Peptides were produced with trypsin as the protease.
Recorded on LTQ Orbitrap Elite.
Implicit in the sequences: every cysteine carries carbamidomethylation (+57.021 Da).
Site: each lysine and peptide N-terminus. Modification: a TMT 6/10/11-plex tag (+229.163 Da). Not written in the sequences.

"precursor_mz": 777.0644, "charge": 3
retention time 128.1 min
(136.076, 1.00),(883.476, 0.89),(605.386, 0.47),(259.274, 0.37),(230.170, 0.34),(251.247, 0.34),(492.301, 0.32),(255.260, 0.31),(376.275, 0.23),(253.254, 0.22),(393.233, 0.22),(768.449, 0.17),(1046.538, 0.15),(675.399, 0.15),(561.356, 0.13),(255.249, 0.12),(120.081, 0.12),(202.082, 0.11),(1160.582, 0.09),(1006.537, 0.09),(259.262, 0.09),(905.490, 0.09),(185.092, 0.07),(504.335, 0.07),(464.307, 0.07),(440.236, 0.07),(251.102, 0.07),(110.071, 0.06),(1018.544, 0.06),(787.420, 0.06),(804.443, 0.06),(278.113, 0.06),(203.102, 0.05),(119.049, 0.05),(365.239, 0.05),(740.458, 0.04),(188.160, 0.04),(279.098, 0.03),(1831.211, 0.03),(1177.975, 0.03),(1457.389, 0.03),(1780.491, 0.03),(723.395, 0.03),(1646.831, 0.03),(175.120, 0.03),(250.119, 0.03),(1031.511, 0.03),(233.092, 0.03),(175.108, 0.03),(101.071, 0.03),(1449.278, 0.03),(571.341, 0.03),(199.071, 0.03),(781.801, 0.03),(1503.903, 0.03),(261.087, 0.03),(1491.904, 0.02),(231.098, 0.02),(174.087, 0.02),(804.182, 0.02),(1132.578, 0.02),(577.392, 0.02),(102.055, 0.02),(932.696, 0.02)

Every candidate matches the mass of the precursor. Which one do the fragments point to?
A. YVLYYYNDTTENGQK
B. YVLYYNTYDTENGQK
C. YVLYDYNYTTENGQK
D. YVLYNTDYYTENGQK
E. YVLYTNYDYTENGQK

C.

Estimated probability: 0.99
Fragment ions: 136.076 Y immonium, 883.476 b5, 605.386 b3, 230.170 cleaved tag, 492.301 b2, 376.275 y1, 393.233 b1, 768.449 b4, 1046.538 b6, 675.399 y4, 561.356 y3, 1160.582 b7, 1006.537 y7, 905.490 y6, 185.092 int(TT-H2O), 504.335 y2, 464.307 a2, 251.102 int(YD-CO), 1018.544 a6, 787.420 y5-NH3, 804.443 y5, 278.113 int(YN), 203.102 int(TT), 365.239 a1, 740.458 a4, 279.098 int(YD), 250.119 int(YN-CO), 175.108 int(TT-CO), 101.071 Q immonium, 231.098 int(TE), 577.392 a3, 102.055 E immonium